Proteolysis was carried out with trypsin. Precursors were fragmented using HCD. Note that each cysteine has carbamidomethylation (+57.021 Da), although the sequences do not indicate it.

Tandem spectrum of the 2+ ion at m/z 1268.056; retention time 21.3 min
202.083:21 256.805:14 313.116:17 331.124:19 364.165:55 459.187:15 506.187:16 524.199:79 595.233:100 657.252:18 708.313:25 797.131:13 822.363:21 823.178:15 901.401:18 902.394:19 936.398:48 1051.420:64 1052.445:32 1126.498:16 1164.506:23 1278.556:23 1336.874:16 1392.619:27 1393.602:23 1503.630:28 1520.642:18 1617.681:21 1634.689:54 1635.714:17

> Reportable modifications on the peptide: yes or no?
Negative.

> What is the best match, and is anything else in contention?
1) NSEQNTNLNQNNIDNNLACCGK: 0.99

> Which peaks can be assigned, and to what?
595.233 y5
524.199 y4
1051.420 y9
364.165 y3
1634.689 y14
936.398 y8
1503.630 y13-NH3
1392.619 y12
708.313 y6
1164.506 y10
1278.556 y11
822.363 y7
202.083 b2
1617.681 y14-NH3
331.124 b3
1520.642 y13
901.401 b8
657.252 b6-NH3
313.116 b3-H2O
1126.498 b10-NH3
506.187 y4-H2O
459.187 b4

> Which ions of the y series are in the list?
y3, y4, y5, y6, y7, y8, y9, y10, y11, y12, y13 and y14.